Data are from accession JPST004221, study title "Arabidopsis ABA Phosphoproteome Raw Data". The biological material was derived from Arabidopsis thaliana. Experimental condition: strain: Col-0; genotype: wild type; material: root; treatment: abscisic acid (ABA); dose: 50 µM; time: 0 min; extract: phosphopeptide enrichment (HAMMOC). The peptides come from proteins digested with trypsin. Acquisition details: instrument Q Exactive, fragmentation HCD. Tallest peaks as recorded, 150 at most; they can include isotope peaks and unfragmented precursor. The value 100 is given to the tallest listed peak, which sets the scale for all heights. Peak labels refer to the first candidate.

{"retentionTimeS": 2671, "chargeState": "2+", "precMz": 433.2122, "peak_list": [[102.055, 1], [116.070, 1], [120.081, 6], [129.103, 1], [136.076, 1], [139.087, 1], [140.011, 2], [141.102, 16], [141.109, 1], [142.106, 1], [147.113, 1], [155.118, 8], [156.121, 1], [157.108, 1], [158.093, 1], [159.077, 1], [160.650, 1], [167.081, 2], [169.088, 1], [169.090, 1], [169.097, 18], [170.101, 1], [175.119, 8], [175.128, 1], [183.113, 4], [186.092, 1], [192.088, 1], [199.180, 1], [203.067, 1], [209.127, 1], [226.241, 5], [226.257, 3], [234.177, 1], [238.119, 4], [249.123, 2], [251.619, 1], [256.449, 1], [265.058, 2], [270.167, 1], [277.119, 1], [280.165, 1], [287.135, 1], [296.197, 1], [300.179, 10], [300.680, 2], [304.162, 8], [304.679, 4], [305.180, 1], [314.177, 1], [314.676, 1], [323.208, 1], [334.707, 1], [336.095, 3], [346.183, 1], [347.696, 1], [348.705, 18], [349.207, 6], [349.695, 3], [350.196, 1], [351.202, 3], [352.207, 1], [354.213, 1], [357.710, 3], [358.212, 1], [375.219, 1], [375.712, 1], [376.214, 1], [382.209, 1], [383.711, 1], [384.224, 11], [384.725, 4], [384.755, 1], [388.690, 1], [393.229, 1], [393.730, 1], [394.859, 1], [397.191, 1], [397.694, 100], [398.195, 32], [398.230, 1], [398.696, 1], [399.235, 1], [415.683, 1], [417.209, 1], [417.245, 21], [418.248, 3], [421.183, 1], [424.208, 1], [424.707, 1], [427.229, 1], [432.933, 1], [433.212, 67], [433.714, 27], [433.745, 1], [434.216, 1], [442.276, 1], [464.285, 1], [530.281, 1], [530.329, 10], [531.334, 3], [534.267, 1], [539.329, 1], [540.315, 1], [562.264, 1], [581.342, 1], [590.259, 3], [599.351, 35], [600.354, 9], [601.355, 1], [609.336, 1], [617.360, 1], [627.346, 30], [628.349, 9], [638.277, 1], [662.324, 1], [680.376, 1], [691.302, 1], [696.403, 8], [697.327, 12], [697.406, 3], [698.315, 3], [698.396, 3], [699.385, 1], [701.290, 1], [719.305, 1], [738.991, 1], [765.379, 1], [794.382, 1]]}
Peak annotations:
175.119 → y1
304.162 → y2
417.245 → y3
530.329 → y4
697.327 → y5
794.382 → y6
397.694 → y6²⁺
169.097 → b2
336.095 → b3
562.264 → b5
691.302 → b6
157.108 → y1-H2O
158.093 → y1-NH3
287.135 → y2-NH3
399.235 → y3-H2O
599.351 → y5-H3PO4
300.179 → y5-H3PO4²⁺
696.403 → y6-H3PO4
348.705 → y6-H3PO4²⁺
388.690 → y6-H2O²⁺
238.119 → b3-H3PO4
351.202 → b4-H3PO4
464.285 → b5-H3PO4
141.102 → a2
534.267 → a5
384.224 → precursor-H3PO4²⁺
424.208 → precursor-H2O²⁺
433.212 → precursor²⁺
265.058 → int. PS[Phospho]
102.055 → Imm-E
142.106 → a2 isotope
170.101 → b2 isotope
300.680 → y5-H3PO4²⁺ isotope
349.207 → y6-H3PO4²⁺ isotope
352.207 → b4-H3PO4 isotope
384.725 → precursor-H3PO4²⁺ isotope
398.195 → y6²⁺ isotope
398.696 → y6²⁺ 2nd isotope
418.248 → y3 isotope
424.707 → precursor-H2O²⁺ isotope
433.714 → precursor²⁺ isotope
434.216 → precursor²⁺ 2nd isotope
531.334 → y4 isotope
600.354 → y5-H3PO4 isotope
601.355 → y5-H3PO4 2nd isotope
697.406 → y6-H3PO4 isotope
Ranked matches:
* APS[Phospho]ILER, confident
PTMs: phosphorylation on S3 | Formula: C34H61N10O14P | Share of listed intensity explained: 78% | Bond coverage: 6 of 6 | Residues the ladder does not order: none